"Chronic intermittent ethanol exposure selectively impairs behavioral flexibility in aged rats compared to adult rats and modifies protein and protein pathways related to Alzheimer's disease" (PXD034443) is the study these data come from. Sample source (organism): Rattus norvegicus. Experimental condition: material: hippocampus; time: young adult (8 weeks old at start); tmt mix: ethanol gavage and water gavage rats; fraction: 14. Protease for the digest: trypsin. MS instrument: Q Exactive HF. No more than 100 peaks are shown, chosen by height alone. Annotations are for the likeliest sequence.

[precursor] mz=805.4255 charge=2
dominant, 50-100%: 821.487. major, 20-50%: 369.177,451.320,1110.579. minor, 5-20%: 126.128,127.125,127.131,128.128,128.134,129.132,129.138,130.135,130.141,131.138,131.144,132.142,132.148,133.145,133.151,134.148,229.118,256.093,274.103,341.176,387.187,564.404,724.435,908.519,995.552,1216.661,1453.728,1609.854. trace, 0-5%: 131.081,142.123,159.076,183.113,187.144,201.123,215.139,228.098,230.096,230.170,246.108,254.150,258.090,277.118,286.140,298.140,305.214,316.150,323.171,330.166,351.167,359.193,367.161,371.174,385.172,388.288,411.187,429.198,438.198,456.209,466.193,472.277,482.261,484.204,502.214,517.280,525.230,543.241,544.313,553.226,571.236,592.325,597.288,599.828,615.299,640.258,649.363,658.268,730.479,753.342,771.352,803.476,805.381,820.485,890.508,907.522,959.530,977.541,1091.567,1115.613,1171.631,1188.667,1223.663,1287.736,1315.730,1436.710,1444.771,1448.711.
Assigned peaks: 126.128: reporter ion | 127.125: reporter ion | 127.131: reporter ion | 128.128: reporter ion | 128.134: reporter ion | 129.132: reporter ion | 129.138: reporter ion | 130.135: reporter ion | 130.141: reporter ion | 131.081: int(GT-CO) | 131.138: reporter ion | 131.144: reporter ion | 132.142: reporter ion | 132.148: reporter ion | 133.145: reporter ion | 133.151: reporter ion | 134.148: reporter ion | 159.076: int(GT) | 187.144: int(TI-CO) | 201.123: a2 | 215.139: int(TI) | 229.118: b2 | 230.096: int(PC[+57.0215]-CO) | 256.093: int(DGT-H2O) | 258.090: int(PC[+57.0215]) | 274.103: int(DGT) | 286.140: b3 | 298.140: int(IDS-H2O) | 305.214: intact tag | 316.150: int(IDS) | 330.166: int(TID) | 359.193: a4 | 369.177: b4-H2O | 371.174: int(PC[+57.0215]L) | 387.187: b4 | 451.320: y1 | 482.261: b5-H2O | 564.404: y2 | 597.288: b6-H2O | 615.299: b6 | 724.435: y3 | 771.352: b8-H2O | 803.476: y4-H2O | 821.487: y4 | 890.508: y5-H2O | 908.519: y5 | 977.541: y6-H2O | 995.552: y6 | 1110.579: y7 | 1223.663: y8
Top hit: IDGTIDSSPC[+57.0215]LK[+304.2071] - firm, 99%
Mods: carbamidomethylation on C10 and a TMTpro tag on K12 | Elemental formula: C62[13C]7H117N15[15N]2O24S | Share of listed intensity explained: 79% | Bonds covered: 10 of 11 | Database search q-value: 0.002 | Species: Rattus norvegicus | Residues the ladder does not order: I1-D2